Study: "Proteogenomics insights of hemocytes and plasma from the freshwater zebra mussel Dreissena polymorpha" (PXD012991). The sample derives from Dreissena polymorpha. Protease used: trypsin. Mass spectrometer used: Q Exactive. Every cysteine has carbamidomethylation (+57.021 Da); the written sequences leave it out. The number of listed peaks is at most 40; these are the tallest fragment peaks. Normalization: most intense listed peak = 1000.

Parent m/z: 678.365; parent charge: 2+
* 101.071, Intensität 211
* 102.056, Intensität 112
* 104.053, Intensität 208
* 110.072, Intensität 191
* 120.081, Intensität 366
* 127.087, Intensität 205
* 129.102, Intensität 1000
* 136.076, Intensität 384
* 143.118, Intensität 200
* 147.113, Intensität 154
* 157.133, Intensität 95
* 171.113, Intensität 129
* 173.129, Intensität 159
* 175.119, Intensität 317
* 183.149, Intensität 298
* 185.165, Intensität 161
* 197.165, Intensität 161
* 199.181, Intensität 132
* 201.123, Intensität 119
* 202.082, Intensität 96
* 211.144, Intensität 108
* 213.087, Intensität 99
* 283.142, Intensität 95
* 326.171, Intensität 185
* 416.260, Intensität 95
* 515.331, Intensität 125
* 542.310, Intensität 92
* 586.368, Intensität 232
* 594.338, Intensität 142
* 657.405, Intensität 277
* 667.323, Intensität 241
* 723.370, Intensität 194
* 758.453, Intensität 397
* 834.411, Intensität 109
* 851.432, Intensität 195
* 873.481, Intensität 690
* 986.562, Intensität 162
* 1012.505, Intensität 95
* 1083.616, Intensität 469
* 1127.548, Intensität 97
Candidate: ASNPLDTAAVVAAR, secure
Molecular formula: C57H98N18O20; Intensity explained: 35%; Cleavages seen: 9 of 13; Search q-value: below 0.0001
Ions assigned:
* 101.071, Intensität 211 = ?
* 102.056, Intensität 112 = ?
* 104.053, Intensität 208 = ?
* 110.072, Intensität 191 = ?
* 120.081, Intensität 366 = ?
* 127.087, Intensität 205 = ?
* 129.102, Intensität 1000 = ?
* 136.076, Intensität 384 = ?
* 143.118, Intensität 200 = ?
* 147.113, Intensität 154 = ?
* 157.133, Intensität 95 = ?
* 171.113, Intensität 129 = ?
* 173.129, Intensität 159 = ?
* 175.119, Intensität 317 = y1
* 183.149, Intensität 298 = ?
* 185.165, Intensität 161 = ?
* 197.165, Intensität 161 = ?
* 199.181, Intensität 132 = ?
* 201.123, Intensität 119 = ?
* 202.082, Intensität 96 = ?
* 211.144, Intensität 108 = ?
* 213.087, Intensität 99 = ?
* 283.142, Intensität 95 = ?
* 326.171, Intensität 185 = int(PLD)
* 416.260, Intensität 95 = y4
* 515.331, Intensität 125 = y5
* 542.310, Intensität 92 = y11++
* 586.368, Intensität 232 = y6
* 594.338, Intensität 142 = ?
* 657.405, Intensität 277 = y7
* 667.323, Intensität 241 = ?
* 723.370, Intensität 194 = ?
* 758.453, Intensität 397 = y8
* 834.411, Intensität 109 = ?
* 851.432, Intensität 195 = ?
* 873.481, Intensität 690 = y9
* 986.562, Intensität 162 = y10
* 1012.505, Intensität 95 = ?
* 1083.616, Intensität 469 = y11
* 1127.548, Intensität 97 = ?